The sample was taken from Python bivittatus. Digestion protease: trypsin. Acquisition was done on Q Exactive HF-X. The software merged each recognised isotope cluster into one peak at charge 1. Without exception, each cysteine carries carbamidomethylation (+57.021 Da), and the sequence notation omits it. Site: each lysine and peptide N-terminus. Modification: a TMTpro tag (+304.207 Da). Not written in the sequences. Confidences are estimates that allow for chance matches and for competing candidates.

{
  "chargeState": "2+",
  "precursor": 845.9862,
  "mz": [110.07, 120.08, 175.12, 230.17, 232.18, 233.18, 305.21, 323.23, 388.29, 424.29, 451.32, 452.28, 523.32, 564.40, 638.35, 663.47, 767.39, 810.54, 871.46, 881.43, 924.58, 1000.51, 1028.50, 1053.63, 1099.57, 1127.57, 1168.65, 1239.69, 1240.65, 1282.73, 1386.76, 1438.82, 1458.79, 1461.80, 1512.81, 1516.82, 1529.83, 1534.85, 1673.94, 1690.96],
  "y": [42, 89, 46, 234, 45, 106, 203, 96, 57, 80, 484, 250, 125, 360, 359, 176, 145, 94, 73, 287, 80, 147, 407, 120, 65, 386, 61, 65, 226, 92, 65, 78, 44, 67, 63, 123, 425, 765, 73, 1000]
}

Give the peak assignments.
- 120.08: imm. F
- 305.21: cleaved tag
- 424.29: a1
- 451.32: y1
- 452.28: b1
- 523.32: b2
- 564.40: y2
- 638.35: b3
- 663.47: y3
- 767.39: b4
- 810.54: y4
- 881.43: b5
- 924.58: y5
- 1000.51: a6
- 1028.50: b6
- 1053.63: y6
- 1099.57: a7
- 1127.57: b7
- 1168.65: y7
- 1239.69: y8
- 1240.65: b8
- 1690.96: p

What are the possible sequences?
  FADENFVLK: 99%

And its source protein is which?
Peptidyl-prolyl cis-trans isomerase (PPIA, A0A9F2QTF1), residues 83 to 91.

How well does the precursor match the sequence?
Theory gives m/z 845.9866; the error is then -0.5 ppm.

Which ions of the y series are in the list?
y1, y2, y3, y4, y5, y6, y7 and y8.